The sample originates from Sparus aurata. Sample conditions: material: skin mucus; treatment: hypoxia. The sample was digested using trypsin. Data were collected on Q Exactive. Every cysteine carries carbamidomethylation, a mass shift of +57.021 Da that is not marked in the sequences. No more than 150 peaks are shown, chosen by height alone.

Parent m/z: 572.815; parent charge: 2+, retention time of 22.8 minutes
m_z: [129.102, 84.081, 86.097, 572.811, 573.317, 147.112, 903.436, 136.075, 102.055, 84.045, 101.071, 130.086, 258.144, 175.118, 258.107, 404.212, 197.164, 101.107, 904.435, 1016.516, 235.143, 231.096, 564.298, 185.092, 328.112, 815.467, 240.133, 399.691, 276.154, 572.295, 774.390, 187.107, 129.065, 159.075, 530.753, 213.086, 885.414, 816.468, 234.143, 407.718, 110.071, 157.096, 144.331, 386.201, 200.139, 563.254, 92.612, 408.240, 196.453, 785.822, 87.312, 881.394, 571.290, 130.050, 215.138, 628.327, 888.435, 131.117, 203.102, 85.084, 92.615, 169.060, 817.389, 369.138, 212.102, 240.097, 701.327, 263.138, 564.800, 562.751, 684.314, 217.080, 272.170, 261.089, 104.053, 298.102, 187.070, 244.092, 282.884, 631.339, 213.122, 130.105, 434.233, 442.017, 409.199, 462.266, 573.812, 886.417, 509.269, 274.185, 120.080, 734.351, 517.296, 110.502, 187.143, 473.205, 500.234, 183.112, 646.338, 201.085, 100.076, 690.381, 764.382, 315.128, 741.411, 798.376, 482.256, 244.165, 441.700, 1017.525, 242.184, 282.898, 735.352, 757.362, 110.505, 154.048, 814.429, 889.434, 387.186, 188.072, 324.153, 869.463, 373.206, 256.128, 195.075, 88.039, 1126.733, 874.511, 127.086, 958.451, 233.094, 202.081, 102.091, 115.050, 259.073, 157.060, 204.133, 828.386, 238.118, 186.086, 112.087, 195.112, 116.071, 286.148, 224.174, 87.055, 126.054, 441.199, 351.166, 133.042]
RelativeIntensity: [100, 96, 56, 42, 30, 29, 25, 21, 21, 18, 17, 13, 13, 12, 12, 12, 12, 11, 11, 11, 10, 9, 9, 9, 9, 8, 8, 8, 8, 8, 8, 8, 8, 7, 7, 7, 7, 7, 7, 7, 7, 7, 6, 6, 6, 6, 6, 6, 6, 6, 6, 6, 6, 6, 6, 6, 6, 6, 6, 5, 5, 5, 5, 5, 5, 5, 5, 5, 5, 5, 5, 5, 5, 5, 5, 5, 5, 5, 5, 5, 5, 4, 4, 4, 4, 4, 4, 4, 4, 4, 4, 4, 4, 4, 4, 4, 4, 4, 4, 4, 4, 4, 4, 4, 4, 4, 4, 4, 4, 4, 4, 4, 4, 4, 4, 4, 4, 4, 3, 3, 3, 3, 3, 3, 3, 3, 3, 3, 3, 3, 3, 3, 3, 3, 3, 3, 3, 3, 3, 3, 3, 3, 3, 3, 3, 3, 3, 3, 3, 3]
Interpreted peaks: y1 at 147.11, y2 at 276.15, y3 at 404.21, y4 at 517.30, y5 at 646.34, y6 at 774.39, y7 at 903.44, y8 at 1016.52, b2 at 242.18, b5 at 628.33, b6 at 741.41, b7 at 869.46, y1-H2O at 129.10, y1-NH3 at 130.09, y2-H2O at 258.14, y3-H2O at 386.20, y3-NH3 at 387.19, y6-NH3 at 757.36, b2-H2O at 224.17, b4-NH3 at 482.26, a1 at 101.11, p-NH3 2+ at 564.30, p 2+ at 572.81, int. IEQE at 500.23, imm. E-H2O at 84.05, imm. K-NH3 at 84.08, imm. L/I at 86.10, imm. Q at 101.07, imm. E at 102.06, imm. K-NH3 13C at 85.08, y1-H2O 13C at 130.11, p-NH3 2+ 13C at 564.80, p 2+ 13C at 573.32, y7 13C at 904.44, y8 13C at 1017.53
Interpretation: KIEQEIQEK
Probability correct: 99%
Explained intensity: 50%; Cleavages seen: 8 of 8; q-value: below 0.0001; From protein: Leucine--tRNA ligase, cytoplasmic (LARS1, A0A671UWT6); Organism: Sparus aurata; Neutral mass: 1143.615 Da